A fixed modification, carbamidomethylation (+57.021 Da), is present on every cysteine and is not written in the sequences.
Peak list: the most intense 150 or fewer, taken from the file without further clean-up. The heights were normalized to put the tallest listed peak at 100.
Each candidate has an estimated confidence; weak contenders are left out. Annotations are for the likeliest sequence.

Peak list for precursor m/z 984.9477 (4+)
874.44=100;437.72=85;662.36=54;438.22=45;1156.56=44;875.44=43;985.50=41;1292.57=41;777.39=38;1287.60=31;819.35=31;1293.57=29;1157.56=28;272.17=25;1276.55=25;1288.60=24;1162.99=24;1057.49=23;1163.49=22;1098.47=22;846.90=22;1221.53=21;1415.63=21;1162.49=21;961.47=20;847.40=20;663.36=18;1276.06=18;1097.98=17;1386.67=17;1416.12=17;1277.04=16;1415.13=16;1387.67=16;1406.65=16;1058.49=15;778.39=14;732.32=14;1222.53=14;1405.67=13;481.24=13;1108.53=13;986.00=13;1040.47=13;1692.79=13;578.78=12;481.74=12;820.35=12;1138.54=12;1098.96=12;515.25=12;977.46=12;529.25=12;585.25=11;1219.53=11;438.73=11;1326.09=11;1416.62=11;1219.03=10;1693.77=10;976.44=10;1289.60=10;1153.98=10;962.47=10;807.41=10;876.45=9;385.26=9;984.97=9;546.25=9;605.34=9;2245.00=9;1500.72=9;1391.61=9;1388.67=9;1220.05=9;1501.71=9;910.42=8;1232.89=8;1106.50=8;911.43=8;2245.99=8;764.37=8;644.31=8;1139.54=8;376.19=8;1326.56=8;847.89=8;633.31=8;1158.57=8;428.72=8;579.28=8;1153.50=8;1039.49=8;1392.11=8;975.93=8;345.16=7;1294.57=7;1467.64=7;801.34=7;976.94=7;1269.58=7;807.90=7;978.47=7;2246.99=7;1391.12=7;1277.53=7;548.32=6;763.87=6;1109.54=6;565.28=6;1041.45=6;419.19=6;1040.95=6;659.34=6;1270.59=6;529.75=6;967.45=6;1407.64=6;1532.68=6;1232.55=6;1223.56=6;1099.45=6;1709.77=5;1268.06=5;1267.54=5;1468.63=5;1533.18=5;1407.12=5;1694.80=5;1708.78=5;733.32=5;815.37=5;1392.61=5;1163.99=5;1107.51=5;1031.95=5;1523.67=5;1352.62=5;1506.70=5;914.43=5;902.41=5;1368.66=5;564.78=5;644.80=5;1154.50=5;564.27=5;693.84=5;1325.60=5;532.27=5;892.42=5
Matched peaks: 272.17 y2 +PR | 385.26 y3 +I | 548.32 y4 +Y | 605.34 y5 +G | 662.36 y6 +G | 777.39 y7 +D | 874.44 y8 +P | 437.72 y8 2+ | 961.47 y9 +S | 481.24 y9 2+ | 1108.53 y10 +F | 1223.56 y11 +D | 1352.62 y12 +E | 1467.64 y13 +D | 1692.79 y15 +PK | 846.90 y15 2+ | 975.93 y17 2+ +EE | 1040.47 y18 2+ +E | 1097.98 y19 2+ +D | 732.32 y19 3+ | 1162.49 y20 2+ +E | 1219.03 y21 2+ +L | 1276.06 y22 2+ +N | 1325.60 y23 2+ +V | 1391.12 y24 2+ +M | 910.42 b8 | 1057.49 b9 +F | 529.25 b9 2+ | 1156.56 b10 +V | 578.78 b10 2+ | 1287.60 b11 +M | 644.31 b11 2+ | 1386.67 b12 +V | 693.84 b12 2+ | 1500.72 b13 +N | 807.41 b14 2+ +L | 2245.00 b19 | 1415.13 b24 2+ | 428.72 y8-H2O 2+ | 546.25 y10-NH3 2+ | 902.41 y16-H2O 2+ | 1153.50 y20-H2O 2+ | 1153.98 y20-NH3 2+ | 1267.54 y22-NH3 2+ | 892.42 b8-H2O | 1039.49 b9-H2O | 1138.54 b10-H2O | 1269.58 b11-H2O | 1368.66 b12-H2O | 345.16 MVN internal | 585.25 PKDED internal | 438.22 y8 2+ isotope | 438.73 y8 2+ 2nd isotope | 481.74 y9 2+ isotope | 529.75 b9 2+ isotope | 579.28 b10 2+ isotope | 644.80 b11 2+ isotope | 663.36 y6 isotope | 778.39 y7 isotope | 807.90 b14 2+ isotope | 847.40 y15 2+ isotope | 875.44 y8 isotope | 876.45 y8 2nd isotope | 911.43 b8 isotope | 962.47 y9 isotope | 976.44 y17 2+ isotope | 976.94 y17 2+ 2nd isotope | 1058.49 b9 isotope | 1109.54 y10 isotope | 1139.54 b10-H2O isotope | 1157.56 b10 isotope | 1158.57 b10 2nd isotope | 1162.99 y20 2+ isotope | 1163.49 y20 2+ 2nd isotope | 1163.99 y20 2+ 3rd isotope | 1219.53 y21 2+ isotope | 1270.59 b11-H2O isotope | 1276.55 y22 2+ isotope | 1288.60 b11 isotope | 1289.60 b11 2nd isotope | 1326.09 y23 2+ isotope | 1387.67 b12 isotope | 1388.67 b12 2nd isotope | 1391.61 y24 2+ isotope | 1392.11 y24 2+ 2nd isotope | 1392.61 y24 2+ 3rd isotope | 1415.63 b24 2+ isotope | 1416.12 b24 2+ 2nd isotope | 1416.62 b24 2+ 3rd isotope | 2245.99 b19 isotope | 2246.99 b19 2nd isotope
Best candidate: EISELSHNFVMVNLEDEEEPKDEDFSPDGGYIPR (0.99)
Mods: none
Mass error: -1.7 ppm
Intensity explained: 70%
Cleavages seen: 23 of 33
Organism: Cricetulus griseus
Measured neutral mass: 3935.762 Da
Residues whose order the peaks leave open: E1-N8, P20-K21, P33-R34

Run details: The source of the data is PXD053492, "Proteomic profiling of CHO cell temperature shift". Sampled organism(s): Cricetulus griseus. Experimental condition: strain: CHO-K1 (monoclonal antibody producing); material: cells; medium: SFM-II; treatment: temperature shift to 31 °C. Protein cleavage by trypsin. MS/MS on Orbitrap Eclipse, fragmentation by HCD.